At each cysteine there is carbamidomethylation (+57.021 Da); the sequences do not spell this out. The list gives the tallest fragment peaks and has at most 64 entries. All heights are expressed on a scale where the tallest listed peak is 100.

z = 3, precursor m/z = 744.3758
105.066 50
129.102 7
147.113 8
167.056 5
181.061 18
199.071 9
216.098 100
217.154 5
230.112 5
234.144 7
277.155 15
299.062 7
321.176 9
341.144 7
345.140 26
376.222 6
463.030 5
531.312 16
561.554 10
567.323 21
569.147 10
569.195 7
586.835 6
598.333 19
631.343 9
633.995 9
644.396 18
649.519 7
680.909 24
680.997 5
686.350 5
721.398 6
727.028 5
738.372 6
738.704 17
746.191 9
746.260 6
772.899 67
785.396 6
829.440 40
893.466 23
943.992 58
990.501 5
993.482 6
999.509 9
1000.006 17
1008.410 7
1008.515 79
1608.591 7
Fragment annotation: y1 +K 147.11 | y2 +S 234.14 | y3 +S 321.18 | y5 +PL 531.31 | y6 +L 644.40 | y10^2+ 586.84 | y14^2+ 772.90 | y15^2+ +L 829.44 | y16^2+ +Q 893.47 | y17^2+ +T 943.99 | y18^2+ +E 1008.52 | b2 +SQ 216.10 | b3 +E 345.14 | y1-H2O 129.10 | y18-NH3^2+ 1000.01 | b2-NH3 199.07 | precursor-H2O^3+ 738.37 | precursor-NH3^3+ 738.70 | int. TQ 230.11
Peptide candidates:
1. SQETQLGAEDRKEDLPLSSK: 0.99
Modifications: none
Elemental formula: C92H155N27O37
Monoisotopic mass: 2230.1077 Da
Precursor mass error: -1.0 ppm
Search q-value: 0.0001
From protein: Endonuclease 8-like 1 (Neil1, Q8K4Q6)
Residues: 300-319
Taxon: Mus musculus
Order taken from the database: S1-Q2, G7-D10, R11-D14, P16-L17

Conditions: The analysed material came from Mus musculus. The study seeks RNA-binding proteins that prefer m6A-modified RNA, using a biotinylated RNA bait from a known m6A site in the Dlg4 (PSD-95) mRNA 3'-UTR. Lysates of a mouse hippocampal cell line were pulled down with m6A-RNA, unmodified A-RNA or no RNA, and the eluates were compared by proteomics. Sample conditions: strain: mHippoE-2; material: hippocampal cell line lysate; extract: RNA pulldown, streptavidin-agarose, biotin elution. The proteins had been digested by trypsin. Instrument for these spectra: Q Exactive HF.